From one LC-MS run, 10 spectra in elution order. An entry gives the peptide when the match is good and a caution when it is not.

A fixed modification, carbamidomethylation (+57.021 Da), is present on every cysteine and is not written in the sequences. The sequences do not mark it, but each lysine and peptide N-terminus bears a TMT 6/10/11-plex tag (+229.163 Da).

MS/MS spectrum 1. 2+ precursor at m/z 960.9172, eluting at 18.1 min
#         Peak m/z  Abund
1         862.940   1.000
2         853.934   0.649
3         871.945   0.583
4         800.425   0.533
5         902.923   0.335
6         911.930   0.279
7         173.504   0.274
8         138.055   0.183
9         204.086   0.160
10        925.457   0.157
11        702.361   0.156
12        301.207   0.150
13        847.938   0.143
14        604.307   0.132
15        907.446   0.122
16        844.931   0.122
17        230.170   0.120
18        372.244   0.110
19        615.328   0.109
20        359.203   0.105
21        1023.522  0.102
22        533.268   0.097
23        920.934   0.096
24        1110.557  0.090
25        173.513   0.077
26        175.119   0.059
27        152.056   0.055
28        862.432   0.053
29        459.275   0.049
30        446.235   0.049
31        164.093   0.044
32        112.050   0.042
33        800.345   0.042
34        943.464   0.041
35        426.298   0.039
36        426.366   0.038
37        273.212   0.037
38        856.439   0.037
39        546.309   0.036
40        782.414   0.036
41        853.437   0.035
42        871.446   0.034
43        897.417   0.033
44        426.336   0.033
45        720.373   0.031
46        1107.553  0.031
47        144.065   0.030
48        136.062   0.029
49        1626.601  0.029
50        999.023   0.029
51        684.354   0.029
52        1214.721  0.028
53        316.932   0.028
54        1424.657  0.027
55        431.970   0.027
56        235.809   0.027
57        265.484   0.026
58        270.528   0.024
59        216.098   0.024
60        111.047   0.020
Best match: AASSS[+79.9663]SPGS[+79.9663]PVASSPSR, probability 0.85; else AASSSS[+79.9663]PGS[+79.9663]PVASSPSR, probability 0.10
These differ only in where the modification sits.
PTMs: phosphorylation on S5 and phosphorylation on S9 | Calculated mass: 1919.8230 Da | Bonds covered: 11 of 16 | Species: Homo sapiens | Measured neutral mass: 1919.820 Da | Order not shown by the fragments: S5-S6, P7-S9, P10-V11, P15-S16
Peak annotations, assuming the first: 175.119 -> y1, 359.203 -> y3, 446.235 -> y4, 533.268 -> y5, 604.307 -> y6, 800.425 -> y8, 301.207 -> b1, 372.244 -> b2, 459.275 -> b3, 546.309 -> b4, 800.345 -> b6, 782.414 -> y8-H2O, 1023.522 -> y11-H3PO4, 1110.557 -> y12-H3PO4, 615.328 -> b5-H3PO4, 702.361 -> b6-H3PO4, 856.439 -> b8-H3PO4, 273.212 -> a1, 911.930 -> p-H3PO4 2+, 230.170 -> intact tag

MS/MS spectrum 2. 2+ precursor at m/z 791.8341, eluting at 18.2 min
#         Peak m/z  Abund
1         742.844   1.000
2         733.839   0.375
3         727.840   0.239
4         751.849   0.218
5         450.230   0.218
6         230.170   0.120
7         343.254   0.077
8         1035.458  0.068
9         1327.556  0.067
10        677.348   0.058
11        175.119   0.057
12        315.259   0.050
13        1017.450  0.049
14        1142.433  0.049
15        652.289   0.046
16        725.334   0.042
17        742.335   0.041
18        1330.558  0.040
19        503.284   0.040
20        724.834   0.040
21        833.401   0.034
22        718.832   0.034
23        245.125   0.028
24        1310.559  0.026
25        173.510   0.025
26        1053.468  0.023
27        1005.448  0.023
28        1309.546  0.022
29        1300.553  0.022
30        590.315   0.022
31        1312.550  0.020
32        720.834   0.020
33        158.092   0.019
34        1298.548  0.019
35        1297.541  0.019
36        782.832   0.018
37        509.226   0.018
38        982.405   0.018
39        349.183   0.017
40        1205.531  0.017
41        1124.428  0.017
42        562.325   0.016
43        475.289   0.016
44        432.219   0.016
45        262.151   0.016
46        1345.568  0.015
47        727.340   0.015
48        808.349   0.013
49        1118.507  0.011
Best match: LCSSSS[+79.9663]SDTSSR, probability 0.55; else LCSSS[+79.9663]SSDTSSR, probability 0.45
These differ only in where the modification sits.
Species: Homo sapiens | Measured neutral mass: 1581.654 Da
Peak annotations, assuming the first: 175.119 -> y1, 262.151 -> y2, 349.183 -> y3, 450.230 -> y4, 652.289 -> y6, 343.254 -> b1, 503.284 -> b2, 590.315 -> b3, 677.348 -> b4, 158.092 -> y1-NH3, 245.125 -> y2-NH3, 432.219 -> y4-H2O, 808.349 -> y8-H3PO4, 982.405 -> y10-H3PO4, 1142.433 -> y11-H3PO4, 833.401 -> b6-H3PO4, 1035.458 -> b8-H3PO4, 315.259 -> a1, 475.289 -> a2, 562.325 -> a3, 742.844 -> p-H3PO4 2+, 782.832 -> p-H2O 2+, 230.170 -> intact tag

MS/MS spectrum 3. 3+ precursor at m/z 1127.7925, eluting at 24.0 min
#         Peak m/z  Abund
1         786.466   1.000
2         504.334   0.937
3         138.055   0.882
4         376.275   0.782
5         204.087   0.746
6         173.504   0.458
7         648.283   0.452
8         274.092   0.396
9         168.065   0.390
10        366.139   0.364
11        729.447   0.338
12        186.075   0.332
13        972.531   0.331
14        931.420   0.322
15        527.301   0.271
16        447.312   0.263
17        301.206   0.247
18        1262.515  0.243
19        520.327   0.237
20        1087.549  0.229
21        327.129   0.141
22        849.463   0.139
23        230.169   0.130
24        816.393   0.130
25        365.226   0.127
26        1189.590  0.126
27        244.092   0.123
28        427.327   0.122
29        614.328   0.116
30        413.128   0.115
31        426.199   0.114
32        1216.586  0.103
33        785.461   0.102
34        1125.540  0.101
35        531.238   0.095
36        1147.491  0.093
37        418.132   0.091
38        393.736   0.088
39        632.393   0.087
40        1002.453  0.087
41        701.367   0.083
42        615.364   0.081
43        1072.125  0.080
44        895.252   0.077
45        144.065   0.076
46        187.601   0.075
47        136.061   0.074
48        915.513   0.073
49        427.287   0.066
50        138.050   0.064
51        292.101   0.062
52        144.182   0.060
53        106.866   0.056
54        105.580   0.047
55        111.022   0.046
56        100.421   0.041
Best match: APESSDDSEDS[+79.9663]SDSSSGSEEDGEGPQGAK, probability 0.20; else APESSDDSEDSS[+79.9663]DSSSGSEEDGEGPQGAK, probability 0.20; else APESSDDSEDSSDS[+79.9663]SSGSEEDGEGPQGAK, probability 0.15; else APESSDDSEDSSDSS[+79.9663]SGSEEDGEGPQGAK, probability 0.15
These differ only in where the modification sits.
Measured neutral mass: 3380.356 Da
Peak annotations, assuming the first: 376.275 -> y1, 447.312 -> y2, 504.334 -> y3, 632.393 -> y4, 729.447 -> y5, 365.226 -> y5 2+, 786.466 -> y6, 393.736 -> y6 2+, 915.513 -> y7, 972.531 -> y8, 1087.549 -> y9, 301.206 -> b1, 527.301 -> b3, 614.328 -> b4, 701.367 -> b5, 816.393 -> b6, 931.420 -> b7, 1147.491 -> b9, 1262.515 -> b10, 615.364 -> y4-NH3, 244.092 -> internal GEG, 230.169 -> intact tag

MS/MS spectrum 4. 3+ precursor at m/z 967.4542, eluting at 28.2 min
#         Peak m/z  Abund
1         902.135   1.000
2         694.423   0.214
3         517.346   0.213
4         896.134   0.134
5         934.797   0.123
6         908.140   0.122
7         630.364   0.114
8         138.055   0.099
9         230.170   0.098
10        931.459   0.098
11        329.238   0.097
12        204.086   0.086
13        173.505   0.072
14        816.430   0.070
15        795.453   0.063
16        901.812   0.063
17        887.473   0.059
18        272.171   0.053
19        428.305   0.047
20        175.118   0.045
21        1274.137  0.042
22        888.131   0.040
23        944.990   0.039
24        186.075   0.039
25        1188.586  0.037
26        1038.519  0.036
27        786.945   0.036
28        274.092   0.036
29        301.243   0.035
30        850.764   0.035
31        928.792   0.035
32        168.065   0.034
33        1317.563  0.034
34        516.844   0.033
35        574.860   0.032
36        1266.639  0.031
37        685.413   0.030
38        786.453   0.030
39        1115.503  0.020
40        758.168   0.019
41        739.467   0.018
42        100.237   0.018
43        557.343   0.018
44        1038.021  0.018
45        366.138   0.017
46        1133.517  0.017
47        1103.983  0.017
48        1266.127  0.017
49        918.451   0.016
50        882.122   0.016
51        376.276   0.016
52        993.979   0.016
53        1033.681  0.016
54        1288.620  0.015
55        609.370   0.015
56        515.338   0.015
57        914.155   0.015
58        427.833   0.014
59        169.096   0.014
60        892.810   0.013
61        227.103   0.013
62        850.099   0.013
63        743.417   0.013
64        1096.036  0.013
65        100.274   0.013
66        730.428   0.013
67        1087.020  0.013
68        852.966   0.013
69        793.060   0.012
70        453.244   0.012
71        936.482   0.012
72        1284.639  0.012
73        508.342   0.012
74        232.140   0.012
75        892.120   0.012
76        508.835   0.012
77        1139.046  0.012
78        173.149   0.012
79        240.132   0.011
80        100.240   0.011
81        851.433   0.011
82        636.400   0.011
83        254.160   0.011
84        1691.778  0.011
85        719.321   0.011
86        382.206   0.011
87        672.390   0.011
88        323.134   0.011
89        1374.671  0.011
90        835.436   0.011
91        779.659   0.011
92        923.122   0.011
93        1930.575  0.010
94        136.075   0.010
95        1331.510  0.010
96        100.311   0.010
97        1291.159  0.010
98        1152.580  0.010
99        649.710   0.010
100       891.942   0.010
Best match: VVSDADDS[+79.9663]DSDAVS[+79.9663]DKSGKR, probability 0.80; else VVSDADDSDS[+79.9663]DAVS[+79.9663]DKSGKR, probability 0.15
These differ only in where the modification sits.
Species: Homo sapiens | Measured neutral mass: 2899.341 Da
Peak annotations, assuming the first: 175.118 -> y1, 1033.681 -> y5, 517.346 -> y5 2+, 574.860 -> y6 2+, 743.417 -> y9 2+, 329.238 -> b1, 428.305 -> b2, 515.338 -> b3, 630.364 -> b4, 816.430 -> b6, 931.459 -> b7, 508.342 -> y5-H2O 2+, 508.835 -> y5-NH3 2+, 609.370 -> y7-H3PO4 2+, 694.423 -> y9-H3PO4 2+, 795.453 -> y11-H3PO4 2+, 835.436 -> y11-H2O 2+, 852.966 -> y12-H3PO4 2+, 993.979 -> y14-H3PO4 2+, 1087.020 -> y16-H3PO4 2+, 1115.503 -> b9-H3PO4, 1317.563 -> b11-H3PO4, 301.243 -> a1, 934.797 -> p-H3PO4 3+, 230.170 -> intact tag

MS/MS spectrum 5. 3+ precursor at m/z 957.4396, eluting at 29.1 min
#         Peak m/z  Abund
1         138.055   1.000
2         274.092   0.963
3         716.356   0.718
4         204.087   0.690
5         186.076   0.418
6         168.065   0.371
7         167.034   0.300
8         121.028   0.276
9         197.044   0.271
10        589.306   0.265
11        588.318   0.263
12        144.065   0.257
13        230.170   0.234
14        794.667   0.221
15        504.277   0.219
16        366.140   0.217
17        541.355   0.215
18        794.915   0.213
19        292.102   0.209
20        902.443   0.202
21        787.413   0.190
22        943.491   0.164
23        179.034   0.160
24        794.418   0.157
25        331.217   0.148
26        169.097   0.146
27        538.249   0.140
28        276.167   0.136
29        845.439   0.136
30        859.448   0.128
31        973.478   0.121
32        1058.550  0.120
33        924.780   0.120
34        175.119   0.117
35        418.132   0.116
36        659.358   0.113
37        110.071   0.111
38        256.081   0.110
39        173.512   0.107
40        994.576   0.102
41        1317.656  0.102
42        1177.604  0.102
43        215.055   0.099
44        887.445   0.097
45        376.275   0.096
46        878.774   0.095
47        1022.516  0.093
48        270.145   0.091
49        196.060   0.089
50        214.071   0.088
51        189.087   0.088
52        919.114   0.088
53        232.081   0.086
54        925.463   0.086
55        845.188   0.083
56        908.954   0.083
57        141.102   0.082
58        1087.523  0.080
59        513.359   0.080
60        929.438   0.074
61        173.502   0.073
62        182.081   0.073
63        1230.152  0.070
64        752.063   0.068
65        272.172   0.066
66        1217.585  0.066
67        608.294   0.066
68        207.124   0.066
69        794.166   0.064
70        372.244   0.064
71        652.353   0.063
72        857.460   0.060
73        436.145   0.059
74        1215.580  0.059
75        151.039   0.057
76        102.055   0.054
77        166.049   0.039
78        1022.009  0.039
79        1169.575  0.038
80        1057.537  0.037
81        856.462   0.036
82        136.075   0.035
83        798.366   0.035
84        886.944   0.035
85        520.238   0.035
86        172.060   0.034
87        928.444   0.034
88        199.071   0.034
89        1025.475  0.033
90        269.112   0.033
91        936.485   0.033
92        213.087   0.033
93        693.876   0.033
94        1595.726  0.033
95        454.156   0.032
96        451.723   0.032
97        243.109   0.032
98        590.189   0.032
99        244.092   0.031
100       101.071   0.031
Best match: TEEPLGSPHPSGTVES[+79.9663]PGEGPQDTR, probability 0.80; else TEEPLGSPHPS[+79.9663]GTVESPGEGPQDTR, probability 0.05
These differ only in where the modification sits.
Species: Homo sapiens | Measured neutral mass: 2869.297 Da
Peak annotations, assuming the first: 175.119 -> y1, 276.167 -> y2, 331.217 -> b1, 589.306 -> b3, 856.462 -> b6, 943.491 -> b7, 1177.604 -> b9, 1595.726 -> y16-H3PO4, 798.366 -> y16-H3PO4 2+, 908.954 -> b16-H3PO4 2+, 924.780 -> p-H3PO4 3+, 101.071 -> imm Q, 102.055 -> imm E, 110.071 -> imm H, 230.170 -> intact tag

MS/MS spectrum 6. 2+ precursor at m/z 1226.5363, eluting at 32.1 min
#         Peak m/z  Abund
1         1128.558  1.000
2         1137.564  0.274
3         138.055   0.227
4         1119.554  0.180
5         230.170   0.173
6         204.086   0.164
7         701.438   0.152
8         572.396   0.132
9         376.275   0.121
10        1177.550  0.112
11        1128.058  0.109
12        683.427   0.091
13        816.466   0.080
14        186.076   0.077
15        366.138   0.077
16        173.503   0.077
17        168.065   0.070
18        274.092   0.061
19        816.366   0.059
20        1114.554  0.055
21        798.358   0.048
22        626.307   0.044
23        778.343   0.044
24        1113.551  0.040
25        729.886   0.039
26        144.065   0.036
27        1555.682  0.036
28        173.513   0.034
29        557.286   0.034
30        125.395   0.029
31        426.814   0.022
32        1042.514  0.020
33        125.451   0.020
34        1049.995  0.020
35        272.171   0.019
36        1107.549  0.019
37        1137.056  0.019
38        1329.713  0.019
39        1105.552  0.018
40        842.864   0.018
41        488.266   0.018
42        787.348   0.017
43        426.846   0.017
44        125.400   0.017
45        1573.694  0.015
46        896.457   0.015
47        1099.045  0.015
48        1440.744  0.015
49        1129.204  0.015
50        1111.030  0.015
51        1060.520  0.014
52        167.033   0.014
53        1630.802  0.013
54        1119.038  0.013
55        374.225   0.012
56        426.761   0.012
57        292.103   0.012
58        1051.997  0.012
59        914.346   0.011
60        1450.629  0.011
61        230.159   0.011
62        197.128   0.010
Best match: GSGGS[+79.9663]S[+79.9663]GDELREDDEPVK, probability 0.99
PTMs: phosphorylation on S5 and phosphorylation on S6 | Calculated mass: 2451.0610 Da | Bonds covered: 9 of 17 | Species: Homo sapiens | Measured neutral mass: 2451.058 Da | Order not shown by the fragments: G1-S2, G7-D8, L10-D13, P16-V17
Peak annotations: 376.275 -> y1, 572.396 -> y3, 701.438 -> y4, 816.466 -> y5, 1329.713 -> y9, 729.886 -> y10 2+, 1630.802 -> y12, 374.225 -> b2, 488.266 -> b4, 683.427 -> y4-H2O, 1042.514 -> y7-H2O, 1440.744 -> y10-H2O, 557.286 -> b5-H3PO4, 1177.550 -> p-H3PO4 2+, 230.170 -> intact tag

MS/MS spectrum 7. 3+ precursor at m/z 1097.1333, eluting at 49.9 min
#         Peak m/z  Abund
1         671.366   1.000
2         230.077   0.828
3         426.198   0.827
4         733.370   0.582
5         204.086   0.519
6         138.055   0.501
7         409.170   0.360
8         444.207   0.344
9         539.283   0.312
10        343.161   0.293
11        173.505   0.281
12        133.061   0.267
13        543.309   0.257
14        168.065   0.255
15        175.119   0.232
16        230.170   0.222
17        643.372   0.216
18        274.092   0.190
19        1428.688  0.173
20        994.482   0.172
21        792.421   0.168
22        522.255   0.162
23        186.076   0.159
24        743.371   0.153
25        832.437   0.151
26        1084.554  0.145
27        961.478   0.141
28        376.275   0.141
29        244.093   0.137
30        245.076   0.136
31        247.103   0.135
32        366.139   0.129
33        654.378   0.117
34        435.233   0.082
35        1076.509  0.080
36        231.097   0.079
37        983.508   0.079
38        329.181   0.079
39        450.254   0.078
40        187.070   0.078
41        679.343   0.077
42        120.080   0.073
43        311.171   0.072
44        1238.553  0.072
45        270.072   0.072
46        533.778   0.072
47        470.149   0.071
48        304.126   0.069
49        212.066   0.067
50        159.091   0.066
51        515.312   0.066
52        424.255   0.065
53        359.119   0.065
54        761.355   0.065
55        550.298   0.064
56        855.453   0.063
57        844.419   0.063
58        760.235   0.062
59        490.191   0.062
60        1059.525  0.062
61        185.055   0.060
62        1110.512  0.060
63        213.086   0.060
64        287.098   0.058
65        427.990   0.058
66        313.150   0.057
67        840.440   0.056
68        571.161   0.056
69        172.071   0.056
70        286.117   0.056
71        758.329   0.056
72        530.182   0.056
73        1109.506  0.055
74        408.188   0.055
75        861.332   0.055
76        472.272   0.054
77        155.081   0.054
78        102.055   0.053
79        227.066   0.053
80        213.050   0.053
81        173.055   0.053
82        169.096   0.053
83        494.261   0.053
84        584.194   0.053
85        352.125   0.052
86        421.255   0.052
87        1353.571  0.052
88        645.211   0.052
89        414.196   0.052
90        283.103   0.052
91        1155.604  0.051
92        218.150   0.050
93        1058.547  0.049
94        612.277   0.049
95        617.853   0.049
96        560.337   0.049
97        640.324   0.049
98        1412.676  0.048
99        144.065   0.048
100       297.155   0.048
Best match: AGGGAQPSQTATGDPS[+79.9663]DEDEDSDLEEFVR, probability 0.95
PTMs: phosphorylation on S16 | Calculated mass: 3288.3782 Da | Bonds covered: 17 of 28 | Species: Homo sapiens | Measured neutral mass: 3288.378 Da | Order not shown by the fragments: A1-G4, P7-S8, T12-D14, P15-E18, S22-D23, F27-V28
Peak annotations: 175.119 -> y1, 421.255 -> y3, 550.298 -> y4, 679.343 -> y5, 792.421 -> y6, 994.482 -> y8, 1109.506 -> y9, 1238.553 -> y10, 1353.571 -> y11, 472.272 -> b4, 543.309 -> b5, 671.366 -> b6, 855.453 -> b8, 983.508 -> b9, 1084.554 -> b10, 1155.604 -> b11, 1428.688 -> b14, 515.312 -> a5, 643.372 -> a6, 172.071 -> internal GGG, 297.155 -> internal AQP, 313.150 -> internal QPS, 414.196 -> internal PSQT, 102.055 -> imm E, 120.080 -> imm F, 230.170 -> intact tag, 1110.512 -> y9 isotope

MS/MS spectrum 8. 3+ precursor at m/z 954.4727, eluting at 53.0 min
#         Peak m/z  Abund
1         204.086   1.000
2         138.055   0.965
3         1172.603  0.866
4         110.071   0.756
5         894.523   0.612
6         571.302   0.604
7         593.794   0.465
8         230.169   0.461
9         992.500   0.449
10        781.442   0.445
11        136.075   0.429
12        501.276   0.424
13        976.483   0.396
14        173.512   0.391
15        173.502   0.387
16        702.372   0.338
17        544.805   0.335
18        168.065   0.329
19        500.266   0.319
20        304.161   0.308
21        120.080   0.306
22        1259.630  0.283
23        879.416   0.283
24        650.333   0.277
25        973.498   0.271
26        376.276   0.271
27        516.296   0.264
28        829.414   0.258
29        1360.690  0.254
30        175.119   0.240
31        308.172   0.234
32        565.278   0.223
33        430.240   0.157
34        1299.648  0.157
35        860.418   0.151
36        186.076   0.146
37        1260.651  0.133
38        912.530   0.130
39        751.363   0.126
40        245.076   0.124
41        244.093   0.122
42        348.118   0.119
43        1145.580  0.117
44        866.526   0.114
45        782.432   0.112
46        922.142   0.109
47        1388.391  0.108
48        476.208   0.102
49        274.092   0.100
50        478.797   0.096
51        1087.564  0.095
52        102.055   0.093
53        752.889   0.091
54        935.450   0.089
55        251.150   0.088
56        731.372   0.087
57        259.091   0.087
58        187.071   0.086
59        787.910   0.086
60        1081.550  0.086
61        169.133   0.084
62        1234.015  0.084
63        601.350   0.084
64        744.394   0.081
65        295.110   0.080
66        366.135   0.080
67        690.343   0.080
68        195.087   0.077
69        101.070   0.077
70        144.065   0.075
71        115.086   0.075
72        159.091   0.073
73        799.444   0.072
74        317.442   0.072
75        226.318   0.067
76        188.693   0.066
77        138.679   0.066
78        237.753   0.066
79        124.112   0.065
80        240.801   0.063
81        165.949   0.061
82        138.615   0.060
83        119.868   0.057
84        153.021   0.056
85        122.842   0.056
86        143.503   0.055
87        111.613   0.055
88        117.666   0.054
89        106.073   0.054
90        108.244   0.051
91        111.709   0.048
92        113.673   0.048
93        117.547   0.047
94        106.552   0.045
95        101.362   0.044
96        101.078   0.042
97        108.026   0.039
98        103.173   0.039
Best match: SNS[+79.9663]APLIHGLSDTSPVFQAEAPSAR, probability 0.60; else S[+79.9663]NSAPLIHGLSDTSPVFQAEAPSAR, probability 0.35
These differ only in where the modification sits.
Species: Homo sapiens | Measured neutral mass: 2860.396 Da
Peak annotations, assuming the first: 175.119 -> y1, 430.240 -> y4, 501.276 -> y5, 829.414 -> y8, 976.483 -> y9, 1172.603 -> y11, 1259.630 -> y12, 1360.690 -> y13, 935.450 -> y18 2+, 879.416 -> b6, 992.500 -> b7, 565.278 -> b8 2+, 593.794 -> b9 2+, 1299.648 -> b10, 650.333 -> b10 2+, 751.363 -> b12 2+, 500.266 -> b3-H3PO4, 571.302 -> b4-H3PO4, 781.442 -> b6-H3PO4, 894.523 -> b7-H3PO4, 516.296 -> b8-H3PO4 2+, 544.805 -> b9-H3PO4 2+, 601.350 -> b10-H3PO4 2+, 702.372 -> b12-H3PO4 2+, 195.087 -> internal HG, 251.150 -> internal IH, 308.172 -> internal IHG, 101.070 -> imm Q, 102.055 -> imm E, 110.071 -> imm H, 120.080 -> imm F, 230.169 -> intact tag

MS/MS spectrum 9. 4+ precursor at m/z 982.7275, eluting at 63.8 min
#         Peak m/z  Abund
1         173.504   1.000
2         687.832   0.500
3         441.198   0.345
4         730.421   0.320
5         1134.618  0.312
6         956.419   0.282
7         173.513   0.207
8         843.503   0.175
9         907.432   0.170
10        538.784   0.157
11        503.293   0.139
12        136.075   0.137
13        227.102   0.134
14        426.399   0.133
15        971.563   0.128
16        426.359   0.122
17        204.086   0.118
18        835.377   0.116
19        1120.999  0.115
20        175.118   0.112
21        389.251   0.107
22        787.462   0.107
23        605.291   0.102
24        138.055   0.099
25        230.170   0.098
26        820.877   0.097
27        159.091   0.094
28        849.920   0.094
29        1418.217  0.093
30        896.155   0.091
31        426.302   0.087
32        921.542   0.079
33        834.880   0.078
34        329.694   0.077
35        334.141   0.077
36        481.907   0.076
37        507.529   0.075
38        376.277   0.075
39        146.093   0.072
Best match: KGSDDDGGDS[+79.9663]PVQDIDTPEVDLYQLQVNTLR, probability 0.85
PTMs: phosphorylation on S10 | Calculated mass: 3926.8828 Da | Bonds covered: 11 of 30 | Species: Homo sapiens | Measured neutral mass: 3926.881 Da | Order not shown by the fragments: K1-D6, G7-V12, Q13-D14, I15-T17, P18-L22, Q26-V27, T29-L30
Peak annotations: 175.118 -> y1, 389.251 -> y3, 503.293 -> y4, 730.421 -> y6, 843.503 -> y7, 971.563 -> y8, 1134.618 -> y9, 538.784 -> b6 2+, 834.880 -> b12 2+, 956.419 -> b14 2+, 1120.999 -> b17 2+, 687.832 -> b10-H3PO4 2+, 849.920 -> b13-H3PO4 2+, 907.432 -> b14-H3PO4 2+, 227.102 -> internal PE, 441.198 -> internal PEVD, 136.075 -> imm Y, 230.170 -> intact tag, 835.377 -> b12 2+ isotope

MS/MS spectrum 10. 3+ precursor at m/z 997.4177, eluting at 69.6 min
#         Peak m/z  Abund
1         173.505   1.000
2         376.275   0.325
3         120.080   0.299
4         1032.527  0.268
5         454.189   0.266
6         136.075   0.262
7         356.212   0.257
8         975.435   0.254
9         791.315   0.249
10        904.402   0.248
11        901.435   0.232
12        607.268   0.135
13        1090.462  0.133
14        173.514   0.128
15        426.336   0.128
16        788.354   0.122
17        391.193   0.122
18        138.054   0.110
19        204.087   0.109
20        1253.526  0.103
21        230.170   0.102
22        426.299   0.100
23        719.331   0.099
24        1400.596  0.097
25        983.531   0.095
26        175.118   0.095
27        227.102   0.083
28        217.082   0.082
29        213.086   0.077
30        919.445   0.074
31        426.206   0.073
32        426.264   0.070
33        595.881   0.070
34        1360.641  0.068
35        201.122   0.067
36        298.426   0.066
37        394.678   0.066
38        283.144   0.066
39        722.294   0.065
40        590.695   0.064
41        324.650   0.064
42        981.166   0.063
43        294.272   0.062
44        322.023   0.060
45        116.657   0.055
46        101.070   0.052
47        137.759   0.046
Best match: GS[+79.9663]PPASILSEDEFYDALS[+79.9663]DSESER, probability 0.99
PTMs: phosphorylation on S2 and phosphorylation on S18 | Calculated mass: 2989.2358 Da | Bonds covered: 8 of 23 | Species: Homo sapiens | Measured neutral mass: 2989.231 Da | Order not shown by the fragments: G1-S2, P3-A5, S6-I7, S9-S18, S20-E21, S22-E23
Peak annotations: 175.118 -> y1, 391.193 -> y3, 607.268 -> y5, 722.294 -> y6, 454.189 -> b2, 719.331 -> b5, 919.445 -> b7, 1032.527 -> b8, 791.315 -> y7-H3PO4, 904.402 -> y8-H3PO4, 975.435 -> y9-H3PO4, 1090.462 -> y10-H3PO4, 1253.526 -> y11-H3PO4, 1400.596 -> y12-H3PO4, 356.212 -> b2-H3PO4, 788.354 -> b6-H2O, 901.435 -> b7-H2O, 201.122 -> internal SI, 217.082 -> internal SE, 120.080 -> imm F, 136.075 -> imm Y, 230.170 -> intact tag

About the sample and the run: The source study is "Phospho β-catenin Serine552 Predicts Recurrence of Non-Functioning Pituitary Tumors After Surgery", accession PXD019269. Sample species: Homo sapiens. Phosphoproteomic comparison of non-functioning pituitary neuroendocrine tumours grouped as non-invasive/non-recurrent, invasive and recurrent, aiming to find phosphorylation markers of recurrence after surgery. Tumour lysates were pooled per subgroup, TMT 4-plex labelled, combined, fractionated into 12 fractions and each fraction run in duplicate. Recorded for this sample: material: pituitary tumour tissue; clinical group: non-functioning pituitary tumour; extract: TiO2 phosphopeptide enrichment; tmt channels: non-invasive/non-recurrent (126), invasive (127, 129), recurrent (130); fraction: bRPLC fraction 11. Protein digestion was performed with trypsin. Note that the data were acquired on LTQ Orbitrap with HCD fragmentation.